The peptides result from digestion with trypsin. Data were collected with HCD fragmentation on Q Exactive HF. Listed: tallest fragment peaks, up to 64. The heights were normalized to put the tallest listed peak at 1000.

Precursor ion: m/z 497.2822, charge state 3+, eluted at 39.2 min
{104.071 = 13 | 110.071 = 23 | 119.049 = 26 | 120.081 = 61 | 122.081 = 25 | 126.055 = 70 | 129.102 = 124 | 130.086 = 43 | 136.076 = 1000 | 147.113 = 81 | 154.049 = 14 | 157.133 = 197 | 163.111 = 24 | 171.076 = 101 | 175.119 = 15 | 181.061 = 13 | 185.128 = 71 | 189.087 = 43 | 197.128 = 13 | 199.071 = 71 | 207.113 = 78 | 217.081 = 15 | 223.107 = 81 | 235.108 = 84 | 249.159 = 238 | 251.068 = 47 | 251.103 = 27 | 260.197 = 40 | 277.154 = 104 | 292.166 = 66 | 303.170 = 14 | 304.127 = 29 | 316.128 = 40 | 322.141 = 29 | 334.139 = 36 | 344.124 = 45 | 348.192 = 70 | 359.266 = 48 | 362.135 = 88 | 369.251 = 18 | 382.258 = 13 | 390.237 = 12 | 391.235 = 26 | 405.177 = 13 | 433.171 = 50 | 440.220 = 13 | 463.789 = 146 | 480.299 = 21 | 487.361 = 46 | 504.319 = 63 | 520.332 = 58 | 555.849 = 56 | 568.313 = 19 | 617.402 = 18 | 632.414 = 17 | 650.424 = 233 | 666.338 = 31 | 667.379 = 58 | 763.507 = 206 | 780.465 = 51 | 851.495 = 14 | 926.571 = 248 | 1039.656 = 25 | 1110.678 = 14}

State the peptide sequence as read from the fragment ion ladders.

The precursor ion at m/z 497.2822 carries charge 3+, so its neutral mass is 1488.825 Da.

y series, C-terminal residue first, counted from water plus a proton (19.018):
y1 147.113: +128.095 = K
y2 260.197: +113.084 = L/I
y3 359.266: +99.069 = V
y4 487.361: +128.095 = K
y5 650.424: +163.063 = Y
y6 763.507: +113.083 = L/I
y7 926.571: +163.064 = Y
y8 1039.656: +113.085 = L/I
Step from the final y ion to the whole peptide (MH+): 450.18 = residues left unassigned

From these steps alone: <gap 450.18>LYLYKVLK. Mass does not tell L from I, so L stands for either.

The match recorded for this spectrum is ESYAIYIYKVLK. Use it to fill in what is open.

ESYA weighs 450.175, for the gap of 450.18.
Its calculated mass is 1488.823 Da, and the precursor gives 1488.825.

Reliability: 99%
Annotation: 147.113 = y1; 260.197 = y2; 359.266 = y3; 487.361 = y4; 650.424 = y5; 763.507 = y6; 382.258 = y6^2+; 926.571 = y7; 463.789 = y7^2+; 1039.656 = y8; 520.332 = y8^2+; 555.849 = y9^2+; 217.081 = b2; 129.102 = y1-H2O; 130.086 = y1-NH3; 199.071 = b2-H2O; 362.135 = b3-H2O; 433.171 = b4-H2O; 189.087 = a2; 157.133 = int(AI-CO); 185.128 = int(AI); 207.113 = int(YA-CO); 223.107 = int(SY-CO); 235.108 = int(YA); 249.159 = int(IY-CO); 251.103 = int(SY); 277.154 = int(IY); 292.166 = int(YK); 304.127 = int(SYA-H2O); 322.141 = int(SYA); 348.192 = int(YAI); 390.237 = int(IYI); 391.235 = int(YKV); 440.220 = int(YIY); 504.319 = int(IYKV); 568.313 = int(YIYK); 136.076 = immonium Y